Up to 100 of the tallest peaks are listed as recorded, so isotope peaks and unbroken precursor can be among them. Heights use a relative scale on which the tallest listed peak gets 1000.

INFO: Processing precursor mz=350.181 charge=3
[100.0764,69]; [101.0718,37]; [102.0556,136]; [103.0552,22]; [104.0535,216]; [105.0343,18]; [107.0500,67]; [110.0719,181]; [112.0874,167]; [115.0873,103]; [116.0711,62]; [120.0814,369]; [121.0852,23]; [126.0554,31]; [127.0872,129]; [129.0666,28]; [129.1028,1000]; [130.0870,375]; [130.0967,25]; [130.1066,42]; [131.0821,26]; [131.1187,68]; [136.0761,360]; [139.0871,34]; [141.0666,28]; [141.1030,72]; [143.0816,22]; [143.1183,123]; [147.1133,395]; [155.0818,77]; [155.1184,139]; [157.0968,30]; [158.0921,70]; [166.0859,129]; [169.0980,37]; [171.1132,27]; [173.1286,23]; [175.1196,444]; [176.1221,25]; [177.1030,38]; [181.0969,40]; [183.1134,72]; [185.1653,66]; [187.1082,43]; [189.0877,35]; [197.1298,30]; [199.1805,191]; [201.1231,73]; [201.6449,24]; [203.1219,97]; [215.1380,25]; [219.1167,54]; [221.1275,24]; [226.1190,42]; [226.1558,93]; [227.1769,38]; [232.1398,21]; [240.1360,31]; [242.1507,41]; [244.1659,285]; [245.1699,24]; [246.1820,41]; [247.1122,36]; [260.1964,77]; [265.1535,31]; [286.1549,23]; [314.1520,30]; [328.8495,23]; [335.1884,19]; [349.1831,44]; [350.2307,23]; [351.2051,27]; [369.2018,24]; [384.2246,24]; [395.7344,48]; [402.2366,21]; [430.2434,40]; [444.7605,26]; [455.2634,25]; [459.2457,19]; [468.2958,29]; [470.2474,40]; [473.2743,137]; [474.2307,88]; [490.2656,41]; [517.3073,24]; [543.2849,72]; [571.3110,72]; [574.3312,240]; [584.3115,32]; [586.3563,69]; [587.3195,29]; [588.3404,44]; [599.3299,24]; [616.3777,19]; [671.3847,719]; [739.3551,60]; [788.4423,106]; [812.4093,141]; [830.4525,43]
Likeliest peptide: MVM(ox)PGDRVK
P(correct): 55%
Not ruled out: M(ox)VMPGDRVK (45%)
Assignments for the first candidate:
mz,ion
104.0535,imm(M)
112.0874,imm(R-NH3)
129.1028,y1-H2O
130.0870,y1-NH3
130.1066,y1-H2O 13C
147.1133,y1
201.6449,y3++
203.1219,a2
246.1820,y2
314.1520,b3-CH4SO
328.8495,p-CH4SO+++
459.2457,y8++
517.3073,y4
574.3312,y5
671.3847,y6
739.3551,b7-CH4SO

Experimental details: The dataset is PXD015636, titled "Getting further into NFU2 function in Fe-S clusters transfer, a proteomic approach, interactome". Organism of origin: Arabidopsis thaliana. The study maps the protein interaction partners of the chloroplast iron-sulfur cluster transfer protein NFU2 in Arabidopsis. GFP-tagged protein complexes from crosslinked seedlings were captured by anti-GFP co-immunoprecipitation and identified by shotgun proteomics. Protein digestion was performed with trypsin. For these measurements the instrument was Q Exactive. The peak lists were processed by MaxQuant, which moves fragments of known charge to their 1+ m/z.